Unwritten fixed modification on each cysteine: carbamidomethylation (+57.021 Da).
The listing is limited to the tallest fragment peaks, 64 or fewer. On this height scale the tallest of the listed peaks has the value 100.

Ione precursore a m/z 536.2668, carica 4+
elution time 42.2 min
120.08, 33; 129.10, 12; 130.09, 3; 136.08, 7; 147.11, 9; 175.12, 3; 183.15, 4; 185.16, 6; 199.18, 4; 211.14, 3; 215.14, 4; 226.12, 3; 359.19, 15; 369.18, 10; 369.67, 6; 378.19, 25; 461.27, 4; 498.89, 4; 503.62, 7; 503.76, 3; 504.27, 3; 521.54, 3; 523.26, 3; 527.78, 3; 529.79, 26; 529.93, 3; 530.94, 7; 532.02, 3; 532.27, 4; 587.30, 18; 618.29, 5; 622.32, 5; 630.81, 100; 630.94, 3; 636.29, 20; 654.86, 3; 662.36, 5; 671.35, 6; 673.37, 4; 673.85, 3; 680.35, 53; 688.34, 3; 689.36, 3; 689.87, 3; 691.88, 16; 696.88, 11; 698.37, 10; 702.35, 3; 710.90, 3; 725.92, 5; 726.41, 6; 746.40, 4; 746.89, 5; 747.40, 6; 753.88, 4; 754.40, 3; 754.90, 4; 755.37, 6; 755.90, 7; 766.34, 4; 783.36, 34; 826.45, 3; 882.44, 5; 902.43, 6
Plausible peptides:
1) FRMNSFVSDFGRPLEPDK, probability 0.90
Chemical formula: C96H144N26O28S
Monoisotopic mass: 2141.0364 Da
Error: +0.8 ppm
Share of listed intensity explained: 59%
Backbone bonds with an ion: 8 of 17
Neutral mass: 2141.038 Da
Residues the ladder does not order: F1-S5, F10-R12, P13-E15, P16-D17
Matched peaks:
immonium F	120.08
y1-H2O	129.10
y1-NH3	130.09
y1	147.11
internal PL-CO	183.15
internal PL	211.14
y3	359.19
y9++	529.79
y10++	587.30
y11++	630.81
b5	636.29
y12-H2O++	671.35
y12++	680.35
y6	698.37
y13++	753.88
b6-NH3	766.34
b6	783.36
b7	882.44

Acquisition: Experimental condition: run type: standard. MS2 fragmentation method: HCD. These are synthetic peptides, not a digest.